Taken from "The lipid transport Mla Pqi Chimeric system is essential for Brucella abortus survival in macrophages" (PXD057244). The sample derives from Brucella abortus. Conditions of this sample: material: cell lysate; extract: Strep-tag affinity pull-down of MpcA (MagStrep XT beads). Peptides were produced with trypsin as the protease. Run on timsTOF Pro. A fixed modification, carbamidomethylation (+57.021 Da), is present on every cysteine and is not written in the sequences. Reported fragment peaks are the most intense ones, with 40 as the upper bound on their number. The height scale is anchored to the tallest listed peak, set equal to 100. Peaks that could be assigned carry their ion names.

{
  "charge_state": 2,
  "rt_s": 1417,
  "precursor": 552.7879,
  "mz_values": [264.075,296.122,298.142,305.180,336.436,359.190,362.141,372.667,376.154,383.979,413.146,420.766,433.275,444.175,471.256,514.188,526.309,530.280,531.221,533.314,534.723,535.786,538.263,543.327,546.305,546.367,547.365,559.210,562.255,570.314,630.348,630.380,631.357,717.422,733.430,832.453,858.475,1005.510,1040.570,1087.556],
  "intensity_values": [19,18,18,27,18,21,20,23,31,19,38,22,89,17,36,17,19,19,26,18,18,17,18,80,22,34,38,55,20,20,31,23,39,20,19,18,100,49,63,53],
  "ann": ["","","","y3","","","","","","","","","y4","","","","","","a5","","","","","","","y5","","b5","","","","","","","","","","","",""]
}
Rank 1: [Gln->pyro-Glu]-QADNFIKTGK [0.65] or VM[Oxidation]DLSPTGIR [0.20]
Measured neutral mass: 1103.561 Da